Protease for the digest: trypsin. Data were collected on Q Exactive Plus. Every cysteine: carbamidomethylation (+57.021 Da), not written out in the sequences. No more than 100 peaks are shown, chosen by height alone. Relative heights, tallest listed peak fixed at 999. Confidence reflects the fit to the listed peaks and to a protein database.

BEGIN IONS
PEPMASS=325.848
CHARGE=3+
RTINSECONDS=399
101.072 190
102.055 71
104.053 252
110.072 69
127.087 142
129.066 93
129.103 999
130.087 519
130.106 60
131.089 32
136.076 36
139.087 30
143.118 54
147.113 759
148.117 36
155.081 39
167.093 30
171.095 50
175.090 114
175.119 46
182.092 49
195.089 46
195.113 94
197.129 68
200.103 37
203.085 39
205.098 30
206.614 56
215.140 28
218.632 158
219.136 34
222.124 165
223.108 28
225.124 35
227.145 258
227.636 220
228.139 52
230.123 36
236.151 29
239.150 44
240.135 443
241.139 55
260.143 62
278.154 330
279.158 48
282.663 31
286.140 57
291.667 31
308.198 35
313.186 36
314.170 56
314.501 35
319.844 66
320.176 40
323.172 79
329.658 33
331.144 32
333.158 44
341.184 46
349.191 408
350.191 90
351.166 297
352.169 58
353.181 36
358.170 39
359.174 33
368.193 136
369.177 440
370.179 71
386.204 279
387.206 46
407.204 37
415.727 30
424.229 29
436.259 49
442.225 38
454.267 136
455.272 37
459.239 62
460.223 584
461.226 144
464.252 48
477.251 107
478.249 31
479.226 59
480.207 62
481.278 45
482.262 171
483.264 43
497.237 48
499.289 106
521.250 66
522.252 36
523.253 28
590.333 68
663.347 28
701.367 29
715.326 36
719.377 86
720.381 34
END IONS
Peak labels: 101.072 -> a_1 | 102.055 -> immonium E | 104.053 -> immonium M | 129.103 -> y_1-H2O | 130.087 -> y_1-NH3 | 130.106 -> y_1-H2O 13C | 131.089 -> y_1-NH3 13C | 147.113 -> y_1 | 148.117 -> y_1 13C | 175.090 -> internal AM-CO | 200.103 -> internal QA | 203.085 -> internal AM | 239.150 -> b_2-H2O | 240.135 -> b_2-NH3 | 241.139 -> b_2-NH3 13C | 260.143 -> y_2-H2O | 278.154 -> y_2 | 279.158 -> y_2 13C | 313.186 -> internal IQA | 319.844 -> p-H2O+++ | 320.176 -> p-H2O+++ 13C | 331.144 -> internal QAM | 341.184 -> b_6-NH3++ | 349.191 -> y_3 | 350.191 -> y_3 13C | 368.193 -> b_3-H2O | 369.177 -> b_3-NH3 | 370.179 -> b_3-NH3 13C | 386.204 -> b_3 | 387.206 -> b_3 13C | 415.727 -> y_7-NH3++ | 459.239 -> y_4-H2O | 460.223 -> y_4-NH3 | 461.226 -> y_4-NH3 13C | 477.251 -> y_4 | 481.278 -> b_4-H2O | 482.262 -> b_4-NH3 | 483.264 -> b_4-NH3 13C | 499.289 -> b_4 | 590.333 -> y_5 | 701.367 -> y_6-H2O | 719.377 -> y_6 | 720.381 -> y_6 13C
Ranking:
1. QKEIQAMK (prob. 99%)
Modified residues: none; Bond coverage: 6 of 7; Measured neutral mass: 974.522 Da